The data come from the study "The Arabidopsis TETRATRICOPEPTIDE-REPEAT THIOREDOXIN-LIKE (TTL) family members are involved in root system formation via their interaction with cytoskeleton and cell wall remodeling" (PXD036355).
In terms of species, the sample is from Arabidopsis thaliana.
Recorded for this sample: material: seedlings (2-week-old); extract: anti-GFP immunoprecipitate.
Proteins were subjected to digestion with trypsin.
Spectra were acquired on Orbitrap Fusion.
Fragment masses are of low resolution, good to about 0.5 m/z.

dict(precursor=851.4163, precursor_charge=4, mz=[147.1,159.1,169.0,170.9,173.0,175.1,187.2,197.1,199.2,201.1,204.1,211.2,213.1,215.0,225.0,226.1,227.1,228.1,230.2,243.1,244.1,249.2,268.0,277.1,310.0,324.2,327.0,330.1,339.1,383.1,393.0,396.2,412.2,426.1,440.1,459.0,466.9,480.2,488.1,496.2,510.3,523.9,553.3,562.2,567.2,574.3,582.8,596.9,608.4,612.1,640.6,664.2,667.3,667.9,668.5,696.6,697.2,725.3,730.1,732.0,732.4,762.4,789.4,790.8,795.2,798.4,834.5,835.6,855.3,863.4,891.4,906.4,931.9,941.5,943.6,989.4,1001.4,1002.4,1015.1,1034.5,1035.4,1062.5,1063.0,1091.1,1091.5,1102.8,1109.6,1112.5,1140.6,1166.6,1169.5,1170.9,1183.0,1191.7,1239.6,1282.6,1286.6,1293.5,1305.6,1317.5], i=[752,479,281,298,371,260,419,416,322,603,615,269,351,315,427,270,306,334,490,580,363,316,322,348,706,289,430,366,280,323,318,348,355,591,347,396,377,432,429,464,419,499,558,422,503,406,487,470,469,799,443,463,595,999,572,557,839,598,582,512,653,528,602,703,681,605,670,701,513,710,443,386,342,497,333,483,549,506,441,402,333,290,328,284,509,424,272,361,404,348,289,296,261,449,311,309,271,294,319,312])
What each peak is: y1 = 147.1, b2 = 213.1, y2 = 310.0, b3 = 327.0, y5 = 667.3, y14++ = 790.8, b7 = 855.3, b19++ = 1062.5, y19++ = 1091.5, y20++ = 1140.6, y9 = 1166.6, b21++ = 1169.5, b23-H2O++ or b23-NH3++ = 1286.6
Plausible peptides: {"DPNEKRDHMVLLEFVTAAGITH(+57.02)GM(+15.99)DELYK": "45%", "DPNEKRDHMVLLE(+57.02)FVTAAGITHGM(+15.99)DELYK": "5%"}
The fragments leave the site open.